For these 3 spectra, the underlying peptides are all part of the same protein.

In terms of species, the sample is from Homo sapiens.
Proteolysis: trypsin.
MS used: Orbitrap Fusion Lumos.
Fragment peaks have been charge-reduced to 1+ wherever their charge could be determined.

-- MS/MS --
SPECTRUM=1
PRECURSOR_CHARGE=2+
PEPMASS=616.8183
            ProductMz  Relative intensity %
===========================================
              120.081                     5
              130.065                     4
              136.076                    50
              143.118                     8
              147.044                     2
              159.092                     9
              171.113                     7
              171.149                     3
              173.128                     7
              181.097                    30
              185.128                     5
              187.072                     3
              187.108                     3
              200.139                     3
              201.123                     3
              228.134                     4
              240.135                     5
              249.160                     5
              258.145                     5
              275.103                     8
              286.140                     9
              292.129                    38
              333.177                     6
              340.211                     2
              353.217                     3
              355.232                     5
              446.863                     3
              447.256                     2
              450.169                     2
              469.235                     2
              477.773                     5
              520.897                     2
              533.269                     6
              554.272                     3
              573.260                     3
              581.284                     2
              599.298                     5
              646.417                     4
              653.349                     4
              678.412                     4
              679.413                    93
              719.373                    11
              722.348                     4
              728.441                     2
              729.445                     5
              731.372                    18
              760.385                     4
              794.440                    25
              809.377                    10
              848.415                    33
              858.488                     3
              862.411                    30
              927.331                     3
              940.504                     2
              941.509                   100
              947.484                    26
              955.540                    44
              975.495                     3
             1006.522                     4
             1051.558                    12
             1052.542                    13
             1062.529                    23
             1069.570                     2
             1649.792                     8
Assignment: YQFDPNLGIR(+10) - near certain
Fragment ions: immonium F 120.081 | immonium Y 136.076 | internal-LG-CO 143.118 | internal-LG 171.113 | y1 185.128 | internal-NL-CO 200.139 | internal-NL 228.134 | b2-NH3 275.103 | b2 292.129 | y6 2+ 340.211 | y3 355.232 | y6 679.413 | y7 794.440 | y8 941.509 | y9-H2O 1051.558 | y9-NH3 1052.542 | y9 1069.570

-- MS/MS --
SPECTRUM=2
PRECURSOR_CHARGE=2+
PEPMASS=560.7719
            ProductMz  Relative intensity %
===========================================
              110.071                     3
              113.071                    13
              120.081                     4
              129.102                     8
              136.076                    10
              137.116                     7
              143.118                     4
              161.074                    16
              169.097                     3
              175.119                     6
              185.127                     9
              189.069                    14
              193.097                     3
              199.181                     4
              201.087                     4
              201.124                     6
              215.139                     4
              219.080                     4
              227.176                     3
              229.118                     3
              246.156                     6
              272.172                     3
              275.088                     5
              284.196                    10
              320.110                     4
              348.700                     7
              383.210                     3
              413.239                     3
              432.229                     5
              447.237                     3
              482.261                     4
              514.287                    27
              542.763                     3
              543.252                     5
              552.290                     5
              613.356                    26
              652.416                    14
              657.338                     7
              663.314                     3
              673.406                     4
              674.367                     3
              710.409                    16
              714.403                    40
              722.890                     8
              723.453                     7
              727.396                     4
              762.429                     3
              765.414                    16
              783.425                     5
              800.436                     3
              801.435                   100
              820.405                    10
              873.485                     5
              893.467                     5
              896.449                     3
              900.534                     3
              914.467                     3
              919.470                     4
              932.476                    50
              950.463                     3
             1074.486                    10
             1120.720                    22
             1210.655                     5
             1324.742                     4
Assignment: GMMSTVTEVR(+10) - near certain
Fragment ions: a2 161.074 | y1 185.127 | b2 189.069 | internal-TV 201.124 | internal-MS 219.080 | internal-EV 229.118 | y2 284.196 | b3 320.110 | y6-H2O 2+ 348.700 | y3 413.239 | y4 514.287 | y5 613.356 | y6 714.403 | y7-H2O 783.425 | y7 801.435 | y8-H2O 914.467 | y8 932.476

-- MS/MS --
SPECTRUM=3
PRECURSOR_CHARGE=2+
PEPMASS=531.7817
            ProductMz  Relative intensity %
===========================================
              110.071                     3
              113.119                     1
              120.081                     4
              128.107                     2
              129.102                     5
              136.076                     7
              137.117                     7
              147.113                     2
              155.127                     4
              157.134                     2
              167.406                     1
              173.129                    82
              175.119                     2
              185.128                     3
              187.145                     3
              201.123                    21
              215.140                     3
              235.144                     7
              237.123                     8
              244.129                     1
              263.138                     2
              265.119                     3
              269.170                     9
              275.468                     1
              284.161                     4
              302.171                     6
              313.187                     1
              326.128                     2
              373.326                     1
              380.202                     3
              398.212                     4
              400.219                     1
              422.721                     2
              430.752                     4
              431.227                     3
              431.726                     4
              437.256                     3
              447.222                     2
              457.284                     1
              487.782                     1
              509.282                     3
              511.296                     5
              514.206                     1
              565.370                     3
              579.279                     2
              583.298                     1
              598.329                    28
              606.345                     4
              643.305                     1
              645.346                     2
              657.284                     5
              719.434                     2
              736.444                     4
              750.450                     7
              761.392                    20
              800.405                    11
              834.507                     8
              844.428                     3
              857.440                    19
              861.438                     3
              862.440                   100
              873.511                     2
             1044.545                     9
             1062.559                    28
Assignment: SITYSLENK(+8) - near certain
Fragment ions: immonium Y 136.076 | y1-H2O 137.117 | y1 155.127 | a2 173.129 | internal-IT-CO 187.145 | b2 201.123 | internal-IT 215.140 | internal-TY-CO 237.123 | internal-TY 265.119 | y2 269.170 | b3-H2O 284.161 | b3 302.171 | y3-H2O 380.202 | y3 398.212 | y7-H2O 2+ 422.721 | y7 2+ 431.726 | b4-H2O 447.222 | y4 511.296 | y5 598.329 | y6 761.392 | y7-H2O 844.428 | y7 862.440 | p 1062.559

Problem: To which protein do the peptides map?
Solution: Proteasome adapter and scaffold protein ECM29 (ECPAS, Q5VYK3).